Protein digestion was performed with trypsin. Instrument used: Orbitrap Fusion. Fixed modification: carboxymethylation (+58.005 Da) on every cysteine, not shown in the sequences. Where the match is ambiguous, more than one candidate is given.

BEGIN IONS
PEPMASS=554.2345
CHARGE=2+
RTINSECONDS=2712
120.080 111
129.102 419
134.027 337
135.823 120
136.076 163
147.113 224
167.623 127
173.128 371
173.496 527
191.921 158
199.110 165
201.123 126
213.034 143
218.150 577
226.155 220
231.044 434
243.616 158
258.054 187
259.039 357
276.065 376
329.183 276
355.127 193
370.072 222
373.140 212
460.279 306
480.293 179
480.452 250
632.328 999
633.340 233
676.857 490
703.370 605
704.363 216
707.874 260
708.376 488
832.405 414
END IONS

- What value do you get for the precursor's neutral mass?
  Neutral mass: 1106.454 Da; formula: (m/z − 1.00728) × 2.

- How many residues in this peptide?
  Length: 10 residues.

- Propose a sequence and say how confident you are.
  {"CNEAGDIEAK": "high"}

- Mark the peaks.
  129.102 -> y1-H2O; 134.027 -> a1; 147.113 -> y1; 201.123 -> y2-NH3; 218.150 -> y2; 258.054 -> b2-H2O; 259.039 -> b2-NH3; 276.065 -> b2; 329.183 -> y3-H2O; 460.279 -> y4; 632.328 -> y6; 703.370 -> y7; 832.405 -> y8

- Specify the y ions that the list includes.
  y1, y2, y4, y6, y7 and y8.

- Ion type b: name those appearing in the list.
  b2.

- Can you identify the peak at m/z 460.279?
  The peak at m/z 460.279 is assigned to y4, which represents the last 4 residues (IEAK), charge 1+.